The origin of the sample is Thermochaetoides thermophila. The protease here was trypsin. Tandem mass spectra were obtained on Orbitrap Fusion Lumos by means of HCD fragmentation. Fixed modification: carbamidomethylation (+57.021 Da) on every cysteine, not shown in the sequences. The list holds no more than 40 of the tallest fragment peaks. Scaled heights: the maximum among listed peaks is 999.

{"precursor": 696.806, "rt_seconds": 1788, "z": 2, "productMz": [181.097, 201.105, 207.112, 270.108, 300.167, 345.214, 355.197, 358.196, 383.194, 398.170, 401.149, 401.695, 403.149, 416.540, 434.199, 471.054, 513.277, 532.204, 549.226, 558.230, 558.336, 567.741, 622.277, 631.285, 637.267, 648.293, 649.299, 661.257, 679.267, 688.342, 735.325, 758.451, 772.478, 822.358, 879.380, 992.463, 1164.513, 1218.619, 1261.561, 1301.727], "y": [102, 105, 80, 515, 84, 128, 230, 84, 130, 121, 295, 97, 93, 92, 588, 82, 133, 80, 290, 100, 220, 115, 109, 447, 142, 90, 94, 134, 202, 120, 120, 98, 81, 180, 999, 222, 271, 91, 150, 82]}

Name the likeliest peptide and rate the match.
MPGDIGSSVN(+0.98)GSDR (secure)

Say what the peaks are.
434.20: y4; 549.23: y5; 648.29: y6; 735.33: y7; 822.36: y8; 879.38: y9; 992.46: y10; 1164.51: y12; 1261.56: y13; 631.29: y13++; 401.15: b4; 532.20: y5-NH3; 622.28: y13-H2O++; 201.11: a2; 270.11: int. PGD; 383.19: int. PGDI

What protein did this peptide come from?
chitin synthase (CTHT_0059710, G0SEU2, Chaetomium thermophilum), residues 554 to 567.

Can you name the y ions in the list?
y4, y5, y6, y7, y8, y9, y10, y12 and y13.